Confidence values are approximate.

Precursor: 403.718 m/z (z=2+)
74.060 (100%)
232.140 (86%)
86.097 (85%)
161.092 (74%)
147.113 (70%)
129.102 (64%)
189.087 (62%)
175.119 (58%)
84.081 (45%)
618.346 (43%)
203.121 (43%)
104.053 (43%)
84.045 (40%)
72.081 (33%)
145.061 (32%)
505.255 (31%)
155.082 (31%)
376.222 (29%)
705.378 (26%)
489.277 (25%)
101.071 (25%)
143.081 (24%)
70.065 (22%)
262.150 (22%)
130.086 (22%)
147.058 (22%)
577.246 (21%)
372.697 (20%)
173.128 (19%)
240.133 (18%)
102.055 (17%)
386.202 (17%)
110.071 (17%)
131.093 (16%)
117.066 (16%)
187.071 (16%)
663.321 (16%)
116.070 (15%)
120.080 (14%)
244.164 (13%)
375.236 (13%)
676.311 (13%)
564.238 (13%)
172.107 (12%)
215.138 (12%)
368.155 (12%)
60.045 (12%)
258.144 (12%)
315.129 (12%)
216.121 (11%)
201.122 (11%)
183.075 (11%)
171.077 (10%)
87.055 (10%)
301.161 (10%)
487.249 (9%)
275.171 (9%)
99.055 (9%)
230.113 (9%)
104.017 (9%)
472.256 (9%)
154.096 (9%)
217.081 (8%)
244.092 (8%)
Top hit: TSLETQK
Chance of being right: 0.99
Alternatives: none
Monoisotopic mass: 805.4181 Da
Backbone bonds with an ion: 5 of 6
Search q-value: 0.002
Order not fixed by the main ion series: L3-E4
Ions assigned: 147.113 [y1] | 275.171 [y2] | 376.222 [y3] | 618.346 [y5] | 705.378 [y6] | 189.087 [b2] | 129.102 [y1-H2O] | 130.086 [y1-NH3] | 258.144 [y2-NH3] | 487.249 [y4-H2O] | 301.161 [y5-NH3 2+] | 171.077 [b2-H2O] | 74.060 [a1] | 161.092 [a2] | 60.045 [immonium S] | 84.045 [immonium E-H2O] | 84.081 [immonium K-NH3] | 86.097 [immonium L/I] | 101.071 [immonium Q] | 102.055 [immonium E]

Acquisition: The sample was obtained from Bos taurus. The protease used was trypsin. Instrument = Q Exactive HF.